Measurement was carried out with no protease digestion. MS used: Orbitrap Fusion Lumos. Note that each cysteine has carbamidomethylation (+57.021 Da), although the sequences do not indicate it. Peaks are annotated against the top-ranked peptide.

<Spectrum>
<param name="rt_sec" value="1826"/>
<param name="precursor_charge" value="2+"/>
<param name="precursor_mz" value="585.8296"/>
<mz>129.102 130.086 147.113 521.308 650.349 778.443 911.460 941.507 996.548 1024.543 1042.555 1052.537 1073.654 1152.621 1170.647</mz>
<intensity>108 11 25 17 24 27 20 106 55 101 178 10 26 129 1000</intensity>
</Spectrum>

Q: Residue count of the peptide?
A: Its length is 9 residues.

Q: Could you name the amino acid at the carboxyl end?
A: K = lysine.

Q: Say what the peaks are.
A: 147.113 [y(1)], 778.443 [y(6)], 941.507 [y(7)], 1042.555 [y(8)], 521.308 [b(4)], 650.349 [b(5)], 911.460 [b(7)], 1024.543 [b(8)], 129.102 [y(1)-H2O], 130.086 [y(1)-NH3], 996.548 [a(8)], 1170.647 [precursor]

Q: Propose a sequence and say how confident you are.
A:
1) KTYKENFLK: confident, 99%

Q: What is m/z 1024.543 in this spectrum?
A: That's b(8) at m/z 1024.543, in other words the first 8 residues (KTYKENFL), charge 1+.